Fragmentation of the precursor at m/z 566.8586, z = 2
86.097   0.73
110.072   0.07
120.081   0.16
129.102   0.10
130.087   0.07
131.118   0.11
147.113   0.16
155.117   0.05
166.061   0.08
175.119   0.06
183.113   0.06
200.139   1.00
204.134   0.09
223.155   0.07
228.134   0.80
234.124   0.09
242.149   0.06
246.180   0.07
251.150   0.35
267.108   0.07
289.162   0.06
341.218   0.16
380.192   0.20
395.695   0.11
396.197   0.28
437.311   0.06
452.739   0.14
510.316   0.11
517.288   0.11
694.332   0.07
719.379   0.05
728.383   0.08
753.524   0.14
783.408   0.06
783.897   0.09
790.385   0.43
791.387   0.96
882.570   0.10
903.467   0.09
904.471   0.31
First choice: LHEPILLLGK
Confidence: almost certain, 99%
Lower-ranked matches: n/a
Modifications: none
Chemical formula: C54H93N13O13
Monoisotopic mass: 1131.7016 Da
Backbone bonds with an ion: 5 of 9
Source protein: Small ribosomal subunit protein uS9 (PSYICH_LOCUS1641, A0A9P0G587)
Location: 57-66
Observed mass: 1131.703 Da
Explained peaks: immonium L/I = 86.097, b2 = 251.150, b3 = 380.192, y1 = 147.113, y7 = 753.524, y9 2+ = 510.316, y8 = 882.570, y1-H2O = 129.102, y2 = 204.134, y1-NH3 = 130.087, a2 = 223.155, immonium H = 110.072, PILL internal = 437.311

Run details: Biological source: Psylliodes chrysocephalus. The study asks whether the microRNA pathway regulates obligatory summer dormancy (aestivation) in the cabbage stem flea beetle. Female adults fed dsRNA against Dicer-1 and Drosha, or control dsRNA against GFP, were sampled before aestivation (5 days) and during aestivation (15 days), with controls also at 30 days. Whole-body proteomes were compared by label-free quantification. Sample details: material: whole body, adult females (pool of 4). Cleavage enzyme: trypsin. Instrument: Q Exactive, HCD.